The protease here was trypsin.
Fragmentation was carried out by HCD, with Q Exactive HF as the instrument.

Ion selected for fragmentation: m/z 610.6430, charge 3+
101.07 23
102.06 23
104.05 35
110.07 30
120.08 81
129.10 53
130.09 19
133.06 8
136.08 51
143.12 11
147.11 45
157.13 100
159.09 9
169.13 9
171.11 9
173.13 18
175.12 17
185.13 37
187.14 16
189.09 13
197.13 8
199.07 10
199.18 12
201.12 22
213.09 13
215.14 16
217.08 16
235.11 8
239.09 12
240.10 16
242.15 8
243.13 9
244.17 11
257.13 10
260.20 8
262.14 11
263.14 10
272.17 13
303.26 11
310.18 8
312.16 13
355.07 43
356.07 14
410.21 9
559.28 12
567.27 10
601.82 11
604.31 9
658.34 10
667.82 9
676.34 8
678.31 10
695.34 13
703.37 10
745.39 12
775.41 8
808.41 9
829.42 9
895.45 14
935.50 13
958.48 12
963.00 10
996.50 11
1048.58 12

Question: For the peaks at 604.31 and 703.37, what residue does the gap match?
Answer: Gap 99.06: valine (V), residue mass 99.07.

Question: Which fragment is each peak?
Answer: y1 (147.11), y2 (310.18), y4 (567.27), y5 (695.34), y6 (808.41), y7 (895.45), y8 (996.50), b2 (185.13), b5 (604.31), b6 (703.37), y1-H2O (129.10), y1-NH3 (130.09), y5-NH3 (678.31), a2 (157.13), immonium Q (101.07), immonium E (102.06), immonium M (104.05), immonium Y (136.08)

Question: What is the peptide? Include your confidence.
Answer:
1. LAQQYVMTSLQQEYK (confidence 0.99)

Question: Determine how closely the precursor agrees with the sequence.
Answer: Taking 610.6416 as the calculated m/z, the error equals +2.3 ppm.

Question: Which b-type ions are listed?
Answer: b2, b5 and b6.

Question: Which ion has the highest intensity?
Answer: That's a2 at m/z 157.13, in other words the first 2 residues (LA), charge 1+, minus CO.

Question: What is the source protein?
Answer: Focal adhesion kinase 1 (PTK2, Q05397), residues 1003 to 1017.